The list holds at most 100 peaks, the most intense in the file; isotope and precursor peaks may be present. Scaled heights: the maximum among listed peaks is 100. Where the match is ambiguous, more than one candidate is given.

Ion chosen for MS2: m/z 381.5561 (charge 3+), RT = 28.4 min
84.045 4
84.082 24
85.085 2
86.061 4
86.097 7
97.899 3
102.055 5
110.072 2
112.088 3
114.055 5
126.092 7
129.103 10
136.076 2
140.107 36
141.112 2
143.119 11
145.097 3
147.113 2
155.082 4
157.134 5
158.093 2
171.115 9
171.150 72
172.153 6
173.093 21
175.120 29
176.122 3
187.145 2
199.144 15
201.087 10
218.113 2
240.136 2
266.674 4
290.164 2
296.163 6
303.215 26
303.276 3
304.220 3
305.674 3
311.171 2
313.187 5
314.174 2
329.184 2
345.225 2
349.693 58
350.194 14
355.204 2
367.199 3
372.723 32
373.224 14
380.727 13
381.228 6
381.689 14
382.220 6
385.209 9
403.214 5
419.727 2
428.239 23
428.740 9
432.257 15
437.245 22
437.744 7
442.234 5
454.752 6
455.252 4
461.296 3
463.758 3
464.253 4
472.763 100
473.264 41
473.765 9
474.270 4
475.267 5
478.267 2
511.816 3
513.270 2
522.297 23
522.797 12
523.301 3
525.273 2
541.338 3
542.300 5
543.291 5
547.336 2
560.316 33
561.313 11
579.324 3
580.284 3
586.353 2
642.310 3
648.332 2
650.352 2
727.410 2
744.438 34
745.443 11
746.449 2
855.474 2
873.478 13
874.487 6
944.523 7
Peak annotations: y7++ (472.763) | a2 (171.150) | y7++ isotope (473.264) | y5 (744.438) | y4 (560.316) | y5++ (372.723) | y1 (175.120) | y2 (303.215) | immonium K-NH3 (84.082) | y8++ (522.297) | y6-H2O++ (428.239) | y6++ (437.245) | internal AE-CO (173.093) | b2 (199.144) | y3 (432.257) | y5++ isotope (373.224) | y6 (873.478) | y8++ isotope (522.797) | internal VA-CO (143.119) | y5 isotope (745.443) | internal AE (201.087) | y6-H2O++ isotope (428.740) | y7++ 2nd isotope (473.765) | internal VA (171.115) | internal AEK(prop) (385.209) | y6++ isotope (437.744) | y7 (944.523) | internal EK(prop)-H2O (296.163) | y6 isotope (874.487) | a2 isotope (172.153) | internal K(prop)Q (313.187) | y4-NH3 (543.291) | internal EK(prop)Q (442.234) | immonium E (102.055) | y7++ 3rd isotope (474.270) | immonium E-H2O (84.045) | y7-NH3++ (464.253) | immonium R-NH3 (112.088) | y2 isotope (304.220) | internal AEK(prop)-H2O (367.199) | y1 isotope (176.122) | y8++ 2nd isotope (523.301) | y7-H2O++ (463.758) | internal AEK(prop)Q (513.270) | y1-NH3 (158.093) | y5-NH3 (727.410) | internal EK(prop) (314.174) | immonium K-NH3 isotope (85.085) | y6-H2O (855.474) | y5 2nd isotope (746.449)
Best candidate: VVAEK(prop)QEKR
Estimated probability: 90%
Monoisotopic mass: 1141.6455 Da
Bond coverage: 8 of 8

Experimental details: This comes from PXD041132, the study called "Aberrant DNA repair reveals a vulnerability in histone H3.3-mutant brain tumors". The sample is from Homo sapiens. Sample details: strain: U2OS; material: cells (histone gel bands from total extract). Digestion enzyme: trypsin. Run on Q Exactive HF, fragmented with HCD.